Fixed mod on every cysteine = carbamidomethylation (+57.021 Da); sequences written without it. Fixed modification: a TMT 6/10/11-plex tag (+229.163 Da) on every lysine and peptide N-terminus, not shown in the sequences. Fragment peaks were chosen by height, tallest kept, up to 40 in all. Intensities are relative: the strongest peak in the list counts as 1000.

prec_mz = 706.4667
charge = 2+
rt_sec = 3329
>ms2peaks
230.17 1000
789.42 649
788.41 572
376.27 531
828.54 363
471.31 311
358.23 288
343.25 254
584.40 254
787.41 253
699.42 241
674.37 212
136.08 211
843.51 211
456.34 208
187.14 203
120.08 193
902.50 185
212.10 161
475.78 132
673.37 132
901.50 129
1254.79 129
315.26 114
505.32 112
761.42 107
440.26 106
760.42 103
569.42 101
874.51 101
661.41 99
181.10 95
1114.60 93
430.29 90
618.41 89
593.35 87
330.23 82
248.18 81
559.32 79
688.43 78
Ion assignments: y1 +K at 376.27; y2 +E at 505.32; y3 +L at 618.41; y5 +PL at 828.54; b1 +Q at 358.23; b2 +L at 471.31; b3 +L at 584.40; a1 at 330.23; intact tag at 230.17
Best candidate: QLLPLLEK (strong, 95%)
Mods: only the fixed ones; Chemical formula: C61[13C]8H120N12[15N]2O16; Calculated monoisotopic mass: 1410.9216 Da; Precursor mass error: -1.9 ppm; Cleavages seen: 6 of 7

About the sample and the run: The analysed material came from Homo sapiens. Recorded for this sample: strain: SaOS-2; material: osteosarcoma cells; tmt mix: MST4 overexpression and empty vector control, three replicates each. The protease here was trypsin. The fragmentation method was HCD, and the measurements were made on Orbitrap Fusion.